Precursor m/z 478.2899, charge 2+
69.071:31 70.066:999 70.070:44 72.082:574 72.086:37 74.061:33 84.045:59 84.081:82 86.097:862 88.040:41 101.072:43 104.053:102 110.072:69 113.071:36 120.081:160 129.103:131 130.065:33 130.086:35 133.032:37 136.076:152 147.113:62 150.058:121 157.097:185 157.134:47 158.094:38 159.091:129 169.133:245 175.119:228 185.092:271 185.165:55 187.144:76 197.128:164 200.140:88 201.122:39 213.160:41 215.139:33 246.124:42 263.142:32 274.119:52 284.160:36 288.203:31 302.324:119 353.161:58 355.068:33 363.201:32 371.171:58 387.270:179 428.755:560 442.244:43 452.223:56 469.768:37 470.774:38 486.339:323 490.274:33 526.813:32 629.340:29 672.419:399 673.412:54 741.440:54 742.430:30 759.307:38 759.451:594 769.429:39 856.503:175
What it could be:
  VPSWVVLR [0.99]
Mods: none; Formula: C46H74N12O10; Calculated mass: 954.5651 Da; Error: +0.2 ppm; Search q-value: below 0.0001
Annotation:
70.066: immonium P
72.082: immonium V
86.097: immonium L/I
157.097: internal PS-CO
158.094: y1-NH3
159.091: immonium W
169.133: a2
175.119: y1
185.092: internal PS
185.165: internal VL-CO
197.128: b2
213.160: internal VL
246.124: internal SW-CO
274.119: internal SW
284.160: b3
288.203: y2
353.161: internal PSW-H2O
371.171: internal PSW
387.270: y3
428.755: y7²⁺
486.339: y4
672.419: y5
741.440: y6-H2O
742.430: y6-NH3
759.451: y6
856.503: y7

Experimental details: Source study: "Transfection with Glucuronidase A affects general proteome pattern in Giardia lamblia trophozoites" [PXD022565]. The sample originates from Giardia duodenalis assemblage B. Conditions of this sample: strain: WBC6; material: trophozoites; genotype: wild type (untransfected); medium: modified TYI-S-33. Peptides were generated by digestion with trypsin. Mass spectrometer Q Exactive HF, fragmentation HCD.